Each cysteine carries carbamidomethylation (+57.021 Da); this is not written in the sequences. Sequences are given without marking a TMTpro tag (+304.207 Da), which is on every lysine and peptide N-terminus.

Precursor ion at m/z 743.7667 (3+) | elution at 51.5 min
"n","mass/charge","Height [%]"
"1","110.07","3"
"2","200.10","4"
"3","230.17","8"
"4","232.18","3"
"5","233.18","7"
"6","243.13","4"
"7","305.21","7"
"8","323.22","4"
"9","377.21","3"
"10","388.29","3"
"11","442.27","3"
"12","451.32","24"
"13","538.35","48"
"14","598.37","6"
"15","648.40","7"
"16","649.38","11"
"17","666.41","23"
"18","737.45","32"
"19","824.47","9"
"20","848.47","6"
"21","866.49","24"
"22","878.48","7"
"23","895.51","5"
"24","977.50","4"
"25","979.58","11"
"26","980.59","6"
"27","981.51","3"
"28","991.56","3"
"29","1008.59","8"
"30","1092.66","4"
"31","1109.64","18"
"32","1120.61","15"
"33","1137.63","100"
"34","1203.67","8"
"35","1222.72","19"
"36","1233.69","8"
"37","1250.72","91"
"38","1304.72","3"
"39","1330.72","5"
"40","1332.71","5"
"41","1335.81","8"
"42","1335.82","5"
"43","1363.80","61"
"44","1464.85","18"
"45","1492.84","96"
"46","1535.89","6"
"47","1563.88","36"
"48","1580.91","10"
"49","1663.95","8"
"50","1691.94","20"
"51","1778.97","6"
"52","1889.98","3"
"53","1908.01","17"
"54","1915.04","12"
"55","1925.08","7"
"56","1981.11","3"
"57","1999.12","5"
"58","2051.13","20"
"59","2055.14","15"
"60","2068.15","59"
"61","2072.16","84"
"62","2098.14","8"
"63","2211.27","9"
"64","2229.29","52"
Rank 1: HRPEALELLEAQSK
Confidence: 99%
Modifications: only the fixed ones
Formula: C86[13C]14H167N23[15N]4O29
Calculated mass: 2228.2774 Da
Precursor error: +0.4 ppm
Matched intensity: 72%
Backbone bonds with an ion: 12 of 13
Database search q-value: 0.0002
Measured neutral mass: 2228.278 Da
Interpreted peaks:
- 1137.63: b7
- 1492.84: b10
- 1250.72: b8
- 1363.80: b9
- 2229.29: p
- 538.35: y2
- 1563.88: b11
- 737.45: y4
- 451.32: y1
- 866.49: y5
- 666.41: y3
- 1691.94: b12
- 1222.72: a8
- 1464.85: a10
- 1109.64: a7
- 1120.61: b7-NH3
- 979.58: y6
- 649.38: y3-NH3
- 824.47: b4
- 1335.81: a9
- 1233.69: b8-NH3
- 1008.59: b6
- 1663.95: a12
- 305.21: tag ion
- 878.48: b5-NH3
- 648.40: y3-H2O
- 848.47: y5-H2O
- 980.59: a6
- 1535.89: a11
- 1778.97: b13
- 598.37: b2
- 895.51: b5
- 243.13: internal LE
- 1092.66: y7
- 200.10: internal AQ
- 991.56: b6-NH3
- 110.07: Imm-H
- 442.27: b1

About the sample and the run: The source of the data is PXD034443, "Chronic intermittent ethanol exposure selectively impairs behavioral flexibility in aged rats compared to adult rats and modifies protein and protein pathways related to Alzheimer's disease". Biological source: Rattus norvegicus. Sample conditions: material: hippocampus; time: aged (70 weeks old at start); tmt mix: ethanol gavage and water gavage rats; fraction: 24. Protease for the digest: trypsin. The mass spectrometer was Q Exactive HF.